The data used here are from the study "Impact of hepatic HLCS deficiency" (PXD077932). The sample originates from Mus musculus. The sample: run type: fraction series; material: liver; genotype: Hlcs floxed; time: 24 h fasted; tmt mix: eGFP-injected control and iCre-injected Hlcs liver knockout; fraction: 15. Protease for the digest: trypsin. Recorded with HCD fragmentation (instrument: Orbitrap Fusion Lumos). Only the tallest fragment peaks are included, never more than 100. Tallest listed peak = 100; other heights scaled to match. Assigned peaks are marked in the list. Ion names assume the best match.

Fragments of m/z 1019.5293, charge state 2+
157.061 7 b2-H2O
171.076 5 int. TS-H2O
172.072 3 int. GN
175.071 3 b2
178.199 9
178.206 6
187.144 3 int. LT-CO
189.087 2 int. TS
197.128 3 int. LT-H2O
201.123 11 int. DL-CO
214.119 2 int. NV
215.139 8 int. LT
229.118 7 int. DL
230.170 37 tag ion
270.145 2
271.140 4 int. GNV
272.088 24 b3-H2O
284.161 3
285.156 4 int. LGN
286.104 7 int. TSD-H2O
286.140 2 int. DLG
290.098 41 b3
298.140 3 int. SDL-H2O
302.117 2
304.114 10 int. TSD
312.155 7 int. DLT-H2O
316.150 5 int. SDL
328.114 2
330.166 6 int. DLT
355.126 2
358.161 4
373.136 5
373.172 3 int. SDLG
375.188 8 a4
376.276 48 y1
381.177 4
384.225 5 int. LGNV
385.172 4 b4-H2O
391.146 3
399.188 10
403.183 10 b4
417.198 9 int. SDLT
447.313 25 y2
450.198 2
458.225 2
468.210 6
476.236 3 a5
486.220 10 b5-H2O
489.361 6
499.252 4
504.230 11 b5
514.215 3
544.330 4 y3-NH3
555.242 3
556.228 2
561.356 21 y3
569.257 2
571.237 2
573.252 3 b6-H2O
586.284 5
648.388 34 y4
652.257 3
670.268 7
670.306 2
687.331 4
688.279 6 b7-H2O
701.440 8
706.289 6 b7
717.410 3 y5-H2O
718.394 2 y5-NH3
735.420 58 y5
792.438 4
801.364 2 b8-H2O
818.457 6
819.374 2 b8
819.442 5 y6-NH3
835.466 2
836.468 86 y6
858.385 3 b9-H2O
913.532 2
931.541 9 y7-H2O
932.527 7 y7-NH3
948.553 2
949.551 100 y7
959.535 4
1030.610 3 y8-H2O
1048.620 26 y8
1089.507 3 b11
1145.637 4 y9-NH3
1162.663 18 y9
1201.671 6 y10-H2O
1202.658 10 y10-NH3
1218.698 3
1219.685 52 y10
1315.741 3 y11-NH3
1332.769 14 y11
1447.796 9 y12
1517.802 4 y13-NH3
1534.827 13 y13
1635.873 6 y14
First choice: SSDLTSDLGNVLTSSNAK[TMT6plex]
Confidence: 99%
Modified residues: a TMT 6/10/11-plex tag on K18 | Molecular formula: C81[13C]4H145N22[15N]O34 | Theoretical neutral mass: 2037.0429 Da | Precursor mass error: +0.6 ppm | Matched intensity: 86% | Order not shown by the fragments: none